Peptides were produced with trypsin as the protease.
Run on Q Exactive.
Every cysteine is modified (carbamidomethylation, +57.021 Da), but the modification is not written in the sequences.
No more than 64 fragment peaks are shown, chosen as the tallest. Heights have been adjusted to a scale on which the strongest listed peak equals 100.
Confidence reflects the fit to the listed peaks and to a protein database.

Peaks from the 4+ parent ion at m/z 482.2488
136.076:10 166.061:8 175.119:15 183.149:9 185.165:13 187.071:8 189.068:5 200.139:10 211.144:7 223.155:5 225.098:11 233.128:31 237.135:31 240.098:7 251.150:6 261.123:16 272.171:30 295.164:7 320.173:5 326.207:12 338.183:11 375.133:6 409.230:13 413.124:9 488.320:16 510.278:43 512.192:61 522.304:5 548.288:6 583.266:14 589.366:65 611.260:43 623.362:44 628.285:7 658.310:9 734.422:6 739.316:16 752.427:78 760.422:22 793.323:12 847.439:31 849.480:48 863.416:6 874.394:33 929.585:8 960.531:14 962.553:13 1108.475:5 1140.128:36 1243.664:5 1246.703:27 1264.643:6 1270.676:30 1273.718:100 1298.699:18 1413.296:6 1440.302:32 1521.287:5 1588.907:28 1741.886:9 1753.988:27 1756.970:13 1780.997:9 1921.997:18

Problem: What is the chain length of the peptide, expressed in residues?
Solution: A total of 16 residues.

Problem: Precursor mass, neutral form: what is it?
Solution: Neutral mass: 1924.966 Da; formula: (m/z − 1.00728) × 4.

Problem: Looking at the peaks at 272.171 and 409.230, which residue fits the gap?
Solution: Spacing 137.059 -> histidine (H), residue mass 137.059.

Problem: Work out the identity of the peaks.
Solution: 175.119: y1 +R, 272.171: y2 +P, 409.230: y3 +H, 510.278: y4 +T, 623.362: y5 +L, 760.422: y6 +H, 960.531: y8 +LS, 237.135: b2 +VH, 512.192: b4 +CD, 611.260: b5 +V, 739.316: b6 +Q, 1298.699: y11-NH3, 583.266: a5, 320.173: int(LSH-H2O), 338.183: int(LSH), 375.133: int(CDV), 413.124: int(HCD)

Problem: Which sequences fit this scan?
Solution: VHCDVQQVLSHLTHPR 0.99
Looks chimeric with: IPYTTVLR [z=2] - 211.144: b2, 488.320: y4, 589.366: y5, 752.427: y6, 849.480: y7